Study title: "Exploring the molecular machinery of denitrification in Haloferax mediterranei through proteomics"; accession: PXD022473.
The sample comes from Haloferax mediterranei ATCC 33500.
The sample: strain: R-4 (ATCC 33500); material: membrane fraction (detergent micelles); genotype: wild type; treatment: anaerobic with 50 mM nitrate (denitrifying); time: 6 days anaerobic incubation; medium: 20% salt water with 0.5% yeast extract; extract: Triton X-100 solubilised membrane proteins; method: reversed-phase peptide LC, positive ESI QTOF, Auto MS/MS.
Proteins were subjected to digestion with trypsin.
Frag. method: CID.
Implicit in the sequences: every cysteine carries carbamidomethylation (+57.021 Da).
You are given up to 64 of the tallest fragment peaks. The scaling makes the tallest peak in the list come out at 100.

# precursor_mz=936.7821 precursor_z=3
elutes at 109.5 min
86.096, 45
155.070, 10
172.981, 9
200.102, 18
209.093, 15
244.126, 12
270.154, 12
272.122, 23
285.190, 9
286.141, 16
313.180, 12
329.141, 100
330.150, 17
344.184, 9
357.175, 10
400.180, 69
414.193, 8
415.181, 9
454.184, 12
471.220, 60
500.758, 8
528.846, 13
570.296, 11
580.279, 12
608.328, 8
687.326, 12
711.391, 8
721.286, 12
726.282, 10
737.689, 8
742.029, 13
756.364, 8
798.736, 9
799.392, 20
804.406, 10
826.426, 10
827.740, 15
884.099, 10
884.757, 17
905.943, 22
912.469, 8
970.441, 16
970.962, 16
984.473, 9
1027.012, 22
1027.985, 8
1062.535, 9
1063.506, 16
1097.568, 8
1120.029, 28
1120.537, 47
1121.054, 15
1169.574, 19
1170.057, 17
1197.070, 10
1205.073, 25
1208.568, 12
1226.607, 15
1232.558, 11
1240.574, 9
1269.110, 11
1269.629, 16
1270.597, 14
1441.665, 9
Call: (+43.01)-DLGAAVDALEEDEVIQNALGEHVTEK
ID confidence: possible
Measured neutral mass: 2807.324 Da
Fragment annotation: {"86.096": "imm. L/I", "200.102": "int. GAA", "244.126": "a2", "272.122": "b2", "286.141": "int. AVD", "329.141": "b3", "357.175": "int. AAVD", "400.180": "b4", "471.220": "b5", "570.296": "b6", "756.364": "b8", "799.392": "y7", "905.943": "y16++", "912.469": "y8", "1027.012": "y18++", "1062.535": "y19++", "1097.568": "y10", "1120.029": "y20++", "1120.537": "y20++ isotope", "1169.574": "y21++", "1205.073": "y22++", "1208.568": "y11-NH3", "1269.110": "y24++"}